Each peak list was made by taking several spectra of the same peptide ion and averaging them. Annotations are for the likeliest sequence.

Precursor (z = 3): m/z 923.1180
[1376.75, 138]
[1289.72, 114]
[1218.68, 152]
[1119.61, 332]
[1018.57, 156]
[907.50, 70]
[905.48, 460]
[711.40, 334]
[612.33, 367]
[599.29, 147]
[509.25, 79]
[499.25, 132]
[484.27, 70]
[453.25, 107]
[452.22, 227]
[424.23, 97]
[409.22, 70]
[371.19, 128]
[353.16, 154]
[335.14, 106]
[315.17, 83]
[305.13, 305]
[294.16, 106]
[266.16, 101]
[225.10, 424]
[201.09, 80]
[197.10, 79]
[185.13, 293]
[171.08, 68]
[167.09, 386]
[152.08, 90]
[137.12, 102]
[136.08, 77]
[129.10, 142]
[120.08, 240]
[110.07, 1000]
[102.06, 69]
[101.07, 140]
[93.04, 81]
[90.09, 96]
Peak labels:
225.10: b2 +HS
353.16: b3 +Q
452.22: b4 +V
599.29: b5 +F
201.09: y3-17^2
371.19: y6-17^2
335.14: b3-18
197.10: a2
424.23: a4
315.17: int. SQV
409.22: int. TIH[Carbamidomethyl]
101.07: imm(Q)
102.06: imm(E)
110.07: imm(H)
120.08: imm(F)
Candidates:
* HSQVFSTAEDNQSAVTIH[Carbamidomethyl]VLQGER[Carbamidomethyl]: possible, 45%
* HSQVFSTAEDNQSAVTIHVLQGE[Carbamidomethyl]R[Carbamidomethyl]: unlikely, 5%
Positional isomers that this scan does not fully resolve.

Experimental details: Sample from Escherichia coli. Fragmented using HCD.